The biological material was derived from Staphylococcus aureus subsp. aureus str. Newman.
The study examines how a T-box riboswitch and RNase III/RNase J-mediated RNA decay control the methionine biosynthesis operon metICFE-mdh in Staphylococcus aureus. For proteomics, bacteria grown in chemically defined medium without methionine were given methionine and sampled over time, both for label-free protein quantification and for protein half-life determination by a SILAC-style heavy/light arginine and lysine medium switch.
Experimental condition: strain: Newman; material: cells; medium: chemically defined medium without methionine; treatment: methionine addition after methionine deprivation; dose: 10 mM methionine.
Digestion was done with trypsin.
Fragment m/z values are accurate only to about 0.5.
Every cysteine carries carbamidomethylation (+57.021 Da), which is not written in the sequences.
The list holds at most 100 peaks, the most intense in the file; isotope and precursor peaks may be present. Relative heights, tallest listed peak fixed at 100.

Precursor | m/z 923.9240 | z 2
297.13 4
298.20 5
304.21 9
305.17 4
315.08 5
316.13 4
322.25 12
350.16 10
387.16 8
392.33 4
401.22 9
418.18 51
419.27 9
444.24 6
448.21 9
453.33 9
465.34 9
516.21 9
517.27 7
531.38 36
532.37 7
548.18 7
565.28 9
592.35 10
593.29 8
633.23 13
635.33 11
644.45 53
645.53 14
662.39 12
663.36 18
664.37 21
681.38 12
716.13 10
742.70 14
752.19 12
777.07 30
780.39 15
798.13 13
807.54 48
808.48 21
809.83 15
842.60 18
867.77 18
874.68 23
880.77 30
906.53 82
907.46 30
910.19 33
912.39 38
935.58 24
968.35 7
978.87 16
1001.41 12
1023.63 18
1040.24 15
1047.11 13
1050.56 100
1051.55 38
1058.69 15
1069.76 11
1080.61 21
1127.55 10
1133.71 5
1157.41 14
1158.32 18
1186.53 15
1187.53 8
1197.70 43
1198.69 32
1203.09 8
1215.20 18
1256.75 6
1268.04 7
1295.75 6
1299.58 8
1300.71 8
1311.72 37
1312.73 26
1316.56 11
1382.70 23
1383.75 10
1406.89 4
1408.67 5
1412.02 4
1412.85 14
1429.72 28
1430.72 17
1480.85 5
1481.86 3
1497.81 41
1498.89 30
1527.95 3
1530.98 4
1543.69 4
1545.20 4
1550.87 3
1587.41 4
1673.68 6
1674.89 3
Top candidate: WYDANFDQYLINER (confident)
PTMs: none
Bonds covered: 11 of 13
Protein: Acetyltransferase (NWMN_2455, A0A0H3KIZ0)
Location: 12-25
Organism: Staphylococcus aureus
Neutral mass: 1845.833 Da
Fragment matches: 304.21 y2, 322.25 a2, 350.16 b2, 401.22 y3-NH3, 418.18 y3, 419.27 y3 isotope, 465.34 b3, 531.38 y4, 532.37 y4 isotope, 633.23 b5-NH3, 644.45 y5, 645.53 y5 isotope, 780.39 b6-NH3, 807.54 y6, 808.48 y6 isotope, 912.39 b7, 935.58 y7, 1050.56 y8, 1051.55 y8 isotope, 1186.53 b9-NH3, 1187.53 b9-NH3 isotope, 1197.70 y9, 1198.69 y9 isotope, 1299.58 b10-NH3, 1300.71 b10-NH3 isotope, 1311.72 y10, 1312.73 y10 isotope, 1316.56 b10, 1382.70 y11, 1383.75 y11 isotope, 1429.72 b11, 1430.72 b11 isotope, 1480.85 y12-NH3, 1481.86 y12-NH3 isotope, 1497.81 y12, 1498.89 y12 isotope, 1543.69 b12